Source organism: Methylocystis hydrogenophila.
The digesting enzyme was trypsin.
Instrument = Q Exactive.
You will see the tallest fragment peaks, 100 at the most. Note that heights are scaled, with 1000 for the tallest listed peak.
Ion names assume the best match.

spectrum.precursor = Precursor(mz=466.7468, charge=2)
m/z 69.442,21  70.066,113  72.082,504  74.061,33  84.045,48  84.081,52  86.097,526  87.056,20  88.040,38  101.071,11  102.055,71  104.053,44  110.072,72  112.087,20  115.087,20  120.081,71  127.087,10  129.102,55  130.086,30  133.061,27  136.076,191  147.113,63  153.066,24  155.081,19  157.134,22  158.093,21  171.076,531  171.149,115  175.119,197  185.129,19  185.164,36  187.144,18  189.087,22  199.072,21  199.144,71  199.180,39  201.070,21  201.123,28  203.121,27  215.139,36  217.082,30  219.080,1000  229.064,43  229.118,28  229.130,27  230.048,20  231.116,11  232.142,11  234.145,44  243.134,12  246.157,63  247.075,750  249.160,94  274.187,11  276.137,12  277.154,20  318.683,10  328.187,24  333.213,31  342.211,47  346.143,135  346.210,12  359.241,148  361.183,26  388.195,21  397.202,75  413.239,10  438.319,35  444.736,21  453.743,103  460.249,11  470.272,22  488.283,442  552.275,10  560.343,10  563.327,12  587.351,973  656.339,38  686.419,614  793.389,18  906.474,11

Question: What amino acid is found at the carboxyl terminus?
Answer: R = arginine.

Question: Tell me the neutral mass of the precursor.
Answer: 931.479 Da, i.e. (m/z − 1.00728) × 2.

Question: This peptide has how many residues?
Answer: Residue count: 8.

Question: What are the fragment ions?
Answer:
* 175.119 = y1 +R
* 246.157 = y2 +A
* 359.241 = y3 +L
* 488.283 = y4 +E
* 587.351 = y5 +V
* 686.419 = y6 +V
* 247.075 = b2 +DM
* 346.143 = b3 +V
* 158.093 = y1-NH3
* 229.130 = y2-NH3
* 342.211 = y3-NH3
* 470.272 = y4-H2O
* 229.064 = b2-H2O
* 88.040 = a1
* 219.080 = a2
* 157.134 = LA-CO internal
* 171.149 = VV-CO internal
* 185.129 = LA internal
* 199.144 = VV internal
* 201.123 = VE-CO internal
* 203.121 = MV-CO internal
* 215.139 = EL-CO internal
* 229.118 = VE internal
* 231.116 = MV internal
* 243.134 = EL internal
* 328.187 = VVE internal
* 413.239 = VELA internal
* 72.082 = Imm-V
* 84.045 = Imm-E-H2O
* 86.097 = Imm-L/I
* 102.055 = Imm-E
* 104.053 = Imm-M
* 112.087 = Imm-R-NH3

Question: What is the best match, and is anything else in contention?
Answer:
#1 DMVVELAR	confident, 99%

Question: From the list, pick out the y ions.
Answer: y1, y2, y3, y4, y5 and y6.

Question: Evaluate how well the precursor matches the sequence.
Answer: Theoretical m/z = 466.7471, thus error = -0.7 ppm.

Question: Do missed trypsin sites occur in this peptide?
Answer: No site was missed.